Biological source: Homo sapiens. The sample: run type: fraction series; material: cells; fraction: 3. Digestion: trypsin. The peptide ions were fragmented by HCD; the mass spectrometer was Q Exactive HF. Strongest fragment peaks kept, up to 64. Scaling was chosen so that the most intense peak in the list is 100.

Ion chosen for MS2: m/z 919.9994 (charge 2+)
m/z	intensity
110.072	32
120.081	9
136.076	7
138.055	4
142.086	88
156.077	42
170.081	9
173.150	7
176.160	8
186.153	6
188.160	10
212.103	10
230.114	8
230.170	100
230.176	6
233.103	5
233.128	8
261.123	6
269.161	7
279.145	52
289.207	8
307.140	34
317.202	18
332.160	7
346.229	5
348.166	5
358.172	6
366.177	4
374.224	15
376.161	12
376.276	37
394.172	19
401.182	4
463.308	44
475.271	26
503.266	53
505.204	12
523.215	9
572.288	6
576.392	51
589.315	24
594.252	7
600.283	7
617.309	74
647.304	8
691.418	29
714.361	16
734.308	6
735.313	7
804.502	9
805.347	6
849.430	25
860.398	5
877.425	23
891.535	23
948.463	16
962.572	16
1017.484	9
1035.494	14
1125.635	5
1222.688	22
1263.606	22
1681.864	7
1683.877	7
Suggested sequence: [TMT6plex]-SGENPYASIDISK[TMT6plex]
Chance of being right: 99%
PTMs: a TMT 6/10/11-plex tag on the N-terminus and a TMT 6/10/11-plex tag on K13; Monoisotopic mass: 1837.9827 Da; Precursor mass error: +0.8 ppm; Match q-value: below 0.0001; Source protein: Angiotensin-converting enzyme 2 (ACE2, Q9BYF1); Protein positions: 776-788; Organism: Homo sapiens; Precursor neutral mass: 1837.984 Da
Marked peaks: cleaved tag = 230.170 | b4 = 617.309 | b3 = 503.266 | y3 = 576.392 | y2 = 463.308 | y1 = 376.276 | y4 = 691.418 | a3 = 475.271 | a6 = 849.430 | a4 = 589.315 | y6 = 891.535 | b6 = 877.425 | b10 = 1263.606 | y9 = 1222.688 | b1 = 317.202 | b7 = 948.463 | y7 = 962.572 | b5 = 714.361 | b2 = 374.224 | b8 = 1035.494 | int. NP = 212.103 | y5 = 804.502 | b8-H2O = 1017.484 | a1 = 289.207 | int. PYASID = 647.304 | int. PY-CO = 233.128 | immonium Y = 136.076 | int. PYA = 332.160 | b4-NH3 = 600.283 | int. PY = 261.123 | y8 = 1125.635 | b6-NH3 = 860.398 | a2 = 346.229